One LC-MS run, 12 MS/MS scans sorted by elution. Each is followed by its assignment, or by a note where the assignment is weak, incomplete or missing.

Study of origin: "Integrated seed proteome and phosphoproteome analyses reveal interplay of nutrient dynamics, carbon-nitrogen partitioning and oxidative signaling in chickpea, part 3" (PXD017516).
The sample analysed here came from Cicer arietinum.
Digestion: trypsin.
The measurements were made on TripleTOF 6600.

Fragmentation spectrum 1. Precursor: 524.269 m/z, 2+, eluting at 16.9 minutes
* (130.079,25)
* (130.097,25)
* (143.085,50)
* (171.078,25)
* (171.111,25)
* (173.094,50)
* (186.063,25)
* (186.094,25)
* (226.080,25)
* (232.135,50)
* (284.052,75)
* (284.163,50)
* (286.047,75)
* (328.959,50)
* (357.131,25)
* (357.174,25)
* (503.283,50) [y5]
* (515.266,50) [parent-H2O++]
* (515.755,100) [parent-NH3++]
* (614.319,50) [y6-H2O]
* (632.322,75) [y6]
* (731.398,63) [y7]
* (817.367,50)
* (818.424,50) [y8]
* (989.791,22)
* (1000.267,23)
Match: GATSVEGVEAK
Match confidence: strong
Other contenders: none found
Mods: none
Molecular formula: C43H74N12O18

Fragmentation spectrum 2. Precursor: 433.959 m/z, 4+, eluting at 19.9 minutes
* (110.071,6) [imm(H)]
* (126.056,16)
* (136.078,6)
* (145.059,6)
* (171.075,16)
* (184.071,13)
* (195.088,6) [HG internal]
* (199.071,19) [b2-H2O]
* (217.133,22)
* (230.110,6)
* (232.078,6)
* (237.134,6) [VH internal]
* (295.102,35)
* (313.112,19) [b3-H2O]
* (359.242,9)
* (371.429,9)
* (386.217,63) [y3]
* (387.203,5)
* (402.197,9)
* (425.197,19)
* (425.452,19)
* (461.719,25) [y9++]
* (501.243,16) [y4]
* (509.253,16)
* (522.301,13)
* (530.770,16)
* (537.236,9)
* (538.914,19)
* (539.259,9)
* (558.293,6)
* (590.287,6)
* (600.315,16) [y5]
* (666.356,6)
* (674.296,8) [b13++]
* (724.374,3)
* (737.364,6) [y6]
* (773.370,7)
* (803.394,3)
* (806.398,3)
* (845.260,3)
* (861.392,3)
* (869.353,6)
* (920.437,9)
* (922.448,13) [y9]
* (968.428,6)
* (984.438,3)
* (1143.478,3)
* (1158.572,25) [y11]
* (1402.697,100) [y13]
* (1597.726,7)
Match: ESNPFVHGAGHVDPNR
Match confidence: strong
Other contenders: none found
Mods: none
Molecular formula: C74H109N25O24

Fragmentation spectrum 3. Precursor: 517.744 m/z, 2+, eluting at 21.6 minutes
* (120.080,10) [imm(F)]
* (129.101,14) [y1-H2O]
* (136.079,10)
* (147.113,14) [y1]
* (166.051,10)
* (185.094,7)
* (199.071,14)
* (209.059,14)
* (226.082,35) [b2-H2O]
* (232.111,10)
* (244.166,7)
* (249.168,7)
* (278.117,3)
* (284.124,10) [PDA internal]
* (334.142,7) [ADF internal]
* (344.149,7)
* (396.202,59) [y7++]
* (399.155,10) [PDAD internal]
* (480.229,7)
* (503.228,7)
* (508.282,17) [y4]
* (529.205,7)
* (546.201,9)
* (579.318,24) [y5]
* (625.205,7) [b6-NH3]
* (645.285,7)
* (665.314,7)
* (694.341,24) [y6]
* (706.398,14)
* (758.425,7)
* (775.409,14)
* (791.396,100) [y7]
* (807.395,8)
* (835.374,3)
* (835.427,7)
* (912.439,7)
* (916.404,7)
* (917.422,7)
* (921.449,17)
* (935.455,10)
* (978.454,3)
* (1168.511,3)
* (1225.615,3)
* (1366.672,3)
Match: ENPDADFVK
Match confidence: strong
Other contenders: none found
Mods: none
Molecular formula: C45H67N11O17

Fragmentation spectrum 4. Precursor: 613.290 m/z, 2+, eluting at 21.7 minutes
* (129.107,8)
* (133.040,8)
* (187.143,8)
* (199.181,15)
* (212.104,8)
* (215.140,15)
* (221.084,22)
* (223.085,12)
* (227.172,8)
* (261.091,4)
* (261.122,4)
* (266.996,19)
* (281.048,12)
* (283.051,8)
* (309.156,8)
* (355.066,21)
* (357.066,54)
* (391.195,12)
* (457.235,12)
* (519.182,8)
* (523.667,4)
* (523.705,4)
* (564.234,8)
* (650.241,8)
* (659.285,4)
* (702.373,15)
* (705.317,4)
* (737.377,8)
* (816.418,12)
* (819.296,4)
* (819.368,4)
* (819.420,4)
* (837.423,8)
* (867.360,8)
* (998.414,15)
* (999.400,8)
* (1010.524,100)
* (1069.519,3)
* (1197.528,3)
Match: no confident match

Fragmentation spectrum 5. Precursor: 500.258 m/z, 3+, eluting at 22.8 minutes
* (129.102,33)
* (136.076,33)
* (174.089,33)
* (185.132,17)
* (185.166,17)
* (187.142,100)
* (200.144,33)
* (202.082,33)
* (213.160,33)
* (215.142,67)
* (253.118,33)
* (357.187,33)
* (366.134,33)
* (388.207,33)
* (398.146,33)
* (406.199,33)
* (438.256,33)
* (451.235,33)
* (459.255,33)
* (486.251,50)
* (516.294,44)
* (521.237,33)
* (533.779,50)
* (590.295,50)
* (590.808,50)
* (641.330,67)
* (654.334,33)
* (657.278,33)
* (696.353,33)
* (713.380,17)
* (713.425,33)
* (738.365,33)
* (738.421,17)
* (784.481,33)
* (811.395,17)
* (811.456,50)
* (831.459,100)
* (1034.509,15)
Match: no reliable match

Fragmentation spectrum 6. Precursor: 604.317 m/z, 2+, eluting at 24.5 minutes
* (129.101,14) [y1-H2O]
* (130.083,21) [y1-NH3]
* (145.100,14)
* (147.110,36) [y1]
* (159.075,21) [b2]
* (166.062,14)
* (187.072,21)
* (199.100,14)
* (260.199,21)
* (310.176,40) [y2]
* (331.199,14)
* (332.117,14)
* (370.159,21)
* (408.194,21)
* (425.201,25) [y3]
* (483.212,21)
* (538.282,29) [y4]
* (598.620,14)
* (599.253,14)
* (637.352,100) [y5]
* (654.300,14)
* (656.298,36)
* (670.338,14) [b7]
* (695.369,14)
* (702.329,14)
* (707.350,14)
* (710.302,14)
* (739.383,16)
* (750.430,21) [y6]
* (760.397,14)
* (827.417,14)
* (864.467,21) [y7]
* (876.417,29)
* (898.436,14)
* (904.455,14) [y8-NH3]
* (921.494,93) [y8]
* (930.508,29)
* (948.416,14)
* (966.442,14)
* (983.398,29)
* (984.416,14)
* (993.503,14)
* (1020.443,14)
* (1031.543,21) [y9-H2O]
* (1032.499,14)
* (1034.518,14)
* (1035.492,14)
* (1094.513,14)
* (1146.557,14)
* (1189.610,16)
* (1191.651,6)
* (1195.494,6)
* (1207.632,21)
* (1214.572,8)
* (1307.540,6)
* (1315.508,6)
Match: ASQGNLVIDYK
Match confidence: very strong
Other contenders: none found
Mods: none
Molecular formula: C53H86N14O18

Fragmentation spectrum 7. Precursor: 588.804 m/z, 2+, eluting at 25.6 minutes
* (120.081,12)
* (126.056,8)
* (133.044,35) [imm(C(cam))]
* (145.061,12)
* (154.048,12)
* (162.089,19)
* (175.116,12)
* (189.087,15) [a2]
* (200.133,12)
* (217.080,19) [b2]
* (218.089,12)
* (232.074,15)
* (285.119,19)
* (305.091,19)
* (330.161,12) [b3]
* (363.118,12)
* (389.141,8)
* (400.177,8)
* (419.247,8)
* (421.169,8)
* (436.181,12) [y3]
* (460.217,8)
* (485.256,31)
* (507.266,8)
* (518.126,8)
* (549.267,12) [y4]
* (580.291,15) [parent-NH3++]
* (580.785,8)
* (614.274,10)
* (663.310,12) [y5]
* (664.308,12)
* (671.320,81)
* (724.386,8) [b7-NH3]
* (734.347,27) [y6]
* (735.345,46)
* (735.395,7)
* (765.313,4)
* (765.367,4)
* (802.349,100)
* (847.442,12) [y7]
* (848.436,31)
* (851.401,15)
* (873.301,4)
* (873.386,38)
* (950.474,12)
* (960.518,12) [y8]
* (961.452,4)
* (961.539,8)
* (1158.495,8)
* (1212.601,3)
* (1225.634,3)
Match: SELIANLC(+57.02)EK
Match confidence: moderate
Other contenders: none found

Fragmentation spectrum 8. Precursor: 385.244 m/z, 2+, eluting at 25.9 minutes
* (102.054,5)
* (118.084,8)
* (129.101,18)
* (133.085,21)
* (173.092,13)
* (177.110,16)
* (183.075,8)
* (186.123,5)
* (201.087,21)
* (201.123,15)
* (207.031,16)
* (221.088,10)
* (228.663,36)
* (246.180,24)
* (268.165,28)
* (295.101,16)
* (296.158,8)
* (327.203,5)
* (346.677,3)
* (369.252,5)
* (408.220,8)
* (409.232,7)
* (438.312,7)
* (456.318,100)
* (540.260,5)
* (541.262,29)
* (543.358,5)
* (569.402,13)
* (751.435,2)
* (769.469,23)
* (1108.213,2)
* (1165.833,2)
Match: unknown

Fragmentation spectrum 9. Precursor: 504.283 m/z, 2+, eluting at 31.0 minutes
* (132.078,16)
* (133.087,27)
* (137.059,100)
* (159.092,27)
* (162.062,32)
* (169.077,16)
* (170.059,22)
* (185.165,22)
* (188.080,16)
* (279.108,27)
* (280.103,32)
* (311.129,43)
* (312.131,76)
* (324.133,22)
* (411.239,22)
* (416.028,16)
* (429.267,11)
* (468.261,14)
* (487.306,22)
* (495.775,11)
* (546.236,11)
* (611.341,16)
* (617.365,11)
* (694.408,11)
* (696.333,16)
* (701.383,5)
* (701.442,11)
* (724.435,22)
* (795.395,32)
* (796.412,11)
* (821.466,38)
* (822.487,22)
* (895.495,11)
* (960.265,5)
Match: unknown

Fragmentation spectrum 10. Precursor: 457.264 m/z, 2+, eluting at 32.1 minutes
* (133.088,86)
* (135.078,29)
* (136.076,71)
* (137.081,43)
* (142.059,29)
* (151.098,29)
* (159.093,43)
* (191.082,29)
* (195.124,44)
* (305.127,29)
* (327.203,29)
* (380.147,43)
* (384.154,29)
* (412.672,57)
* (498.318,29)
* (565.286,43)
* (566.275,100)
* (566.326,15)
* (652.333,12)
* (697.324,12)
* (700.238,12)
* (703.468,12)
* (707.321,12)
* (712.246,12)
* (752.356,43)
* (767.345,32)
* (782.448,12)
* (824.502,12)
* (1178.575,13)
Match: unknown

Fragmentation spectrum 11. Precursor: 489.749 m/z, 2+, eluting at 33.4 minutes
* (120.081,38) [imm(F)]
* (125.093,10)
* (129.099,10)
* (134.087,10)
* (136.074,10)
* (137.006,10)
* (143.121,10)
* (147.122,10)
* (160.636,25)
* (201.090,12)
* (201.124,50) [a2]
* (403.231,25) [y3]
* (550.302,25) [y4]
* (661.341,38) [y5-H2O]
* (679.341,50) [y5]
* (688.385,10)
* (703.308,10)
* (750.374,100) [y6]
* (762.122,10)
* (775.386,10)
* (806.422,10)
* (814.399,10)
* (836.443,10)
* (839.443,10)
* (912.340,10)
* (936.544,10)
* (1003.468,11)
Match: DLAEFLDR
Match confidence: strong
Other contenders: none found
Mods: none
Molecular formula: C43H67N11O15

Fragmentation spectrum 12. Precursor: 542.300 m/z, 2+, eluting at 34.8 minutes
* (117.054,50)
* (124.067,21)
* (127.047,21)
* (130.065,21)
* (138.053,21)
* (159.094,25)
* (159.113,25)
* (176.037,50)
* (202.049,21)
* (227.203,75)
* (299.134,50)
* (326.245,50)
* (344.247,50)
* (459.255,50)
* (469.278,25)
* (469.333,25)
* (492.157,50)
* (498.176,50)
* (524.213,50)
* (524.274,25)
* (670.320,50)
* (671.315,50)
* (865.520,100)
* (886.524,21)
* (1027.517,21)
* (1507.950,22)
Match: unassigned